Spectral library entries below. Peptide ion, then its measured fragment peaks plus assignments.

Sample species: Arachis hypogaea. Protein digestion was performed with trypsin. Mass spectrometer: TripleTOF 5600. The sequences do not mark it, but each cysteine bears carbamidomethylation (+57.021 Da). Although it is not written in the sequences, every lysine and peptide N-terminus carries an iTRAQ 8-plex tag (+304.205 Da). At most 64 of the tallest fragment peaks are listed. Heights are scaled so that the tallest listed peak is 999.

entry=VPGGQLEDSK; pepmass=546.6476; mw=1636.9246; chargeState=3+
#Product m/z	norm. int.	assignment
110.065	40
136.071	63
141.096	101
143.096	81
143.107	43
145.095	72
145.107	72
147.103	105
155.076	101
157.095	37
160.079	40
161.105	52
186.083	40
188.107	43
197.123	49
201.179	228
203.183	66
205.184	40
212.100	133	internal PGG
219.188	181
221.190	107
223.198	54
229.127	147
304.222	52
305.190	32
305.212	164	intact tag
312.165	75
317.187	46
323.215	38
340.155	127
340.168	118
376.284	150	a1
403.275	55
404.277	999	b1
408.212	28
408.234	29
425.259	31
432.267	27
434.253	33
436.219	29
451.304	98
451.323	153	y1
491.280	49
537.344	29
538.340	118	y2
538.363	95
558.373	32
562.308	31
562.350	38
580.353	44
615.383	83	b4
617.830	26	y9 2+
632.402	31
653.365	124	y3
653.394	107
690.369	46
737.488	26
743.425	92	b5
743.446	114
743.465	90
764.408	46	y4-H2O
782.424	87	y4
856.513	44	b6
895.521	46	y5
//
How sure: 99%

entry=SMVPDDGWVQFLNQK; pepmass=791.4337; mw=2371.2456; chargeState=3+
#Product m/z	norm. int.	assignment
130.059	105
132.073	51
143.095	108
145.096	74
147.104	77
159.087	562
201.179	224
203.177	57
219.189	195
221.186	51
228.132	118	internal VQ
231.109	44
248.140	54
259.092	125
305.208	134
328.113	53	internal PDD
374.234	51
385.137	85	internal PDDG
392.245	134	b1
418.296	51
451.315	346	y1
495.290	65	a2
505.265	54	b2-H2O
523.276	151	b2
523.295	193
543.217	138
552.376	45
562.347	87	y2-NH3
571.221	96
579.378	89	y2
594.346	59
594.372	101
622.356	999	b3
623.378	116
645.375	85
676.393	65	y3-NH3
693.391	50
693.428	370	y3
806.479	45
806.500	136	y4
806.525	138
949.469	197	b6
953.548	46
953.599	214
1006.489	416	b7
1006.521	263
1006.548	46
1064.612	45	y6-NH3
1081.626	87	y6
1081.650	83
1081.667	67
1164.566	87	a8
1164.592	59
1164.630	49
1192.543	156	b8
1192.582	220
1192.618	157
1193.642	60
1194.595	50
1291.636	85	b9
1291.670	93
1291.715	64
1566.748	45	b11
1582.884	47
//
How sure: 99%

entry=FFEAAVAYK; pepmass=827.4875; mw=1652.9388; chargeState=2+
#Product m/z	norm. int.	assignment
136.069	45
141.088	25
143.096	38
145.098	60
147.103	34
161.104	49
162.089	33
163.108	22
179.117	44
187.086	28
188.104	18
201.178	119
203.180	57
205.186	34
219.189	89
221.194	35
223.193	19
248.135	18
259.088	28
279.177	28
305.206	64
365.202	42
418.293	35
424.286	48	a1
451.313	103	y1
451.335	45
452.282	142	b1
571.359	31	a2
599.351	35	b2
614.391	40	y2
638.343	27
685.425	61	y3
728.394	101	b3
784.504	25	y4
799.430	45	b4
799.453	40
855.534	22	y5
870.447	44
870.483	66	b5
870.505	39
881.464	26
926.576	39	y6
969.532	52	b6
969.564	59
1028.531	23
1040.565	35	b7
1040.592	53
1040.620	33
1055.636	28
1202.688	35	y8
1202.742	24
1203.650	23	b8
1203.715	27
1287.654	21
1287.714	49
1287.760	24
1349.705	23
1349.734	41
1349.764	26
1349.793	63
1349.825	43
1350.779	50
1373.752	31
1653.968	999
//
How sure: 99%